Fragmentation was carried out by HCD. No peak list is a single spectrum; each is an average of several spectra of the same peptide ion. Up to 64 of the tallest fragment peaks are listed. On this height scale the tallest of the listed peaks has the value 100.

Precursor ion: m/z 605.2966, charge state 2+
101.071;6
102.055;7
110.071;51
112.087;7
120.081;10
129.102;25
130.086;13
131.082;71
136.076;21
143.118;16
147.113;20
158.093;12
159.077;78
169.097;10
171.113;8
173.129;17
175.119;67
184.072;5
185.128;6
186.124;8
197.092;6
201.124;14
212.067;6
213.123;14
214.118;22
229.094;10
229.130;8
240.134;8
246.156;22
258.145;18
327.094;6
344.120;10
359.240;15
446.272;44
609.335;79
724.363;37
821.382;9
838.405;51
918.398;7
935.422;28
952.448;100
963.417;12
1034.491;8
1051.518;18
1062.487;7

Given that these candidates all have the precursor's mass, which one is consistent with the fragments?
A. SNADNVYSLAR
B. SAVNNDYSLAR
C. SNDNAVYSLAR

(B)
Matched b and y ion counts: 5 for A, 11 for B and 5 for C.

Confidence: secure
Ion assignments:
175.119 → y1 +R
246.156 → y2 +A
359.240 → y3 +L
446.272 → y4 +S
609.335 → y5 +Y
724.363 → y6 +D
838.405 → y7 +N
952.448 → y8 +N
1051.518 → y9 +V
159.077 → b2 +SA
258.145 → b3 +V
158.093 → y1-NH3
229.130 → y2-NH3
821.382 → y7-NH3
935.422 → y8-NH3
1034.491 → y9-NH3
240.134 → b3-H2O
131.082 → a2
143.118 → internal AV-CO
171.113 → internal AV
173.129 → internal SL-CO
185.128 → internal LA
186.124 → internal VN-CO
201.124 → internal SL
214.118 → internal VN
229.094 → internal NN
344.120 → internal NND
112.087 → imm R-NH3
136.076 → imm Y